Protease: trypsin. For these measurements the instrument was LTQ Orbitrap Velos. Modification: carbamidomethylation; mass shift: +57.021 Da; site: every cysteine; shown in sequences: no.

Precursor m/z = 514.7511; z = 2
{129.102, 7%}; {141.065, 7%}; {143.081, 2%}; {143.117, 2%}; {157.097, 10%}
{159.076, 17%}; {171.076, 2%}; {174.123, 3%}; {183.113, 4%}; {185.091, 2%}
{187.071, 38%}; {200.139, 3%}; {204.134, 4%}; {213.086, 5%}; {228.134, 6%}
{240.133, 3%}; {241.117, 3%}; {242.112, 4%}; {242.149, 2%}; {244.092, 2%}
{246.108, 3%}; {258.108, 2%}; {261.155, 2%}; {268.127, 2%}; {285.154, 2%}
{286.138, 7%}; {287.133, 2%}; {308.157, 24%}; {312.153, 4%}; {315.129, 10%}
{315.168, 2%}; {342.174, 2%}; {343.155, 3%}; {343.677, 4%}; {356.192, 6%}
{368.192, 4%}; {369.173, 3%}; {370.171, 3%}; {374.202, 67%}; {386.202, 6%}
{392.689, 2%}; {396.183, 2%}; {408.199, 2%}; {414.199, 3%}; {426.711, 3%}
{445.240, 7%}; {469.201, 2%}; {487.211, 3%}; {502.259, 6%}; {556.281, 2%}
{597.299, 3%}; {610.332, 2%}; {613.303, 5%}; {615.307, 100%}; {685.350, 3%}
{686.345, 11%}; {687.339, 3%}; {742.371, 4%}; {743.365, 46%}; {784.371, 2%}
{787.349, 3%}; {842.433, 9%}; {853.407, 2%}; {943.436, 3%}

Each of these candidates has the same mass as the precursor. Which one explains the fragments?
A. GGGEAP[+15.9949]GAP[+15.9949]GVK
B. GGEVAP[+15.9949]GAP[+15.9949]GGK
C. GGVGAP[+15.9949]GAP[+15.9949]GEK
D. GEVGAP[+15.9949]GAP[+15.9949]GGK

The answer is D, GEVGAP[+15.9949]GAP[+15.9949]GGK.

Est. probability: 90%
Peaks accounted for:
- 129.102: y1-H2O
- 143.081: internal P[+15.9949]G-CO
- 157.097: internal VG
- 159.076: a2
- 171.076: internal P[+15.9949]G
- 185.091: internal AP[+15.9949]
- 187.071: b2
- 204.134: y2
- 228.134: internal VGA
- 242.112: internal GAP[+15.9949]
- 261.155: y3
- 268.127: b3-H2O
- 286.138: b3
- 308.157: y7++
- 343.677: y8++
- 356.192: y4-H2O
- 374.202: y4
- 386.202: a5
- 396.183: b5-H2O
- 414.199: b5
- 445.240: y5
- 469.201: internal P[+15.9949]GAP[+15.9949]GG
- 502.259: y6
- 615.307: y7
- 686.345: y8
- 743.365: y9
- 842.433: y10